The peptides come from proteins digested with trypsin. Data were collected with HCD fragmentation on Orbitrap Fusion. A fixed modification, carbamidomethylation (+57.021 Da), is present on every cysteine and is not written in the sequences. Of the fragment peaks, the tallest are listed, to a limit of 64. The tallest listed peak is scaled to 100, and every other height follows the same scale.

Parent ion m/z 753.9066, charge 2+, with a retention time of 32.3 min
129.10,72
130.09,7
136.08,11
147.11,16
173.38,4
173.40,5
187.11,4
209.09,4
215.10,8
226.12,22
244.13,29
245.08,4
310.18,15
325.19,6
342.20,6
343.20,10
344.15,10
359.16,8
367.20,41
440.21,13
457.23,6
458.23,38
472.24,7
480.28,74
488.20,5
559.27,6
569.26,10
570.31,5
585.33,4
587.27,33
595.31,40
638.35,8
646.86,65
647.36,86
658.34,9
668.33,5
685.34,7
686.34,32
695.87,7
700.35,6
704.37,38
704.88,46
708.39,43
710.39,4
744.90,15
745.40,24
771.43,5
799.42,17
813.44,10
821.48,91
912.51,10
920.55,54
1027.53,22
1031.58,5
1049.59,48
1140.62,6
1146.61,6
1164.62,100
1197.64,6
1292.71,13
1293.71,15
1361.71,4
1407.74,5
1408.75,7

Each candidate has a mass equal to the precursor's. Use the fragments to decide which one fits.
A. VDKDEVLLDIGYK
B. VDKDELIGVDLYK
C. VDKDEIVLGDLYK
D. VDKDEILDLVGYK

Result: A, VDKDEVLLDIGYK.

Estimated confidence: secure
Peak labels: 1164.62 = y10+, 821.48 = y7+, 647.36 = y11++ 13C, 480.28 = y4+, 129.10 = y1-H2O+, 646.86 = y11++, 920.55 = y8+, 1049.59 = y9+, 704.88 = y12++ 13C, 708.39 = y6+, 367.20 = y3+, 595.31 = y5+, 458.23 = b4+, 704.37 = y12++, 587.27 = b5+, 686.34 = b6+, 244.13 = DK internal, 745.40 = precursor-H2O++ 13C, 1027.53 = b9+, 799.42 = b7+, 147.11 = y1+, 744.90 = precursor-H2O++, 310.18 = y2+, 1293.71 = y11+ 13C, 440.21 = b4-H2O+, 1292.71 = y11+, 136.08 = Y immonium, 569.26 = b5-H2O+, 344.15 = DEV internal, 912.51 = b8+, 343.20 = b3+, 658.34 = a6+, 359.16 = DKD internal, 638.35 = y11-NH3++, 215.10 = b2+, 695.87 = y12-NH3++, 130.09 = y1-NH3+, 472.24 = KDEV internal, 1408.75 = y12+ 13C, 1146.61 = y10-H2O+, 342.20 = EVL internal, 1197.64 = b11+, 1140.62 = b10+, 457.23 = DEVL internal, 325.19 = b3-H2O+, 559.27 = a5+, 668.33 = b6-H2O+, 1407.74 = y12+, 1031.58 = y9-H2O+, 771.43 = a7+, 488.20 = DKDE internal, 245.08 = DE internal, 187.11 = a2+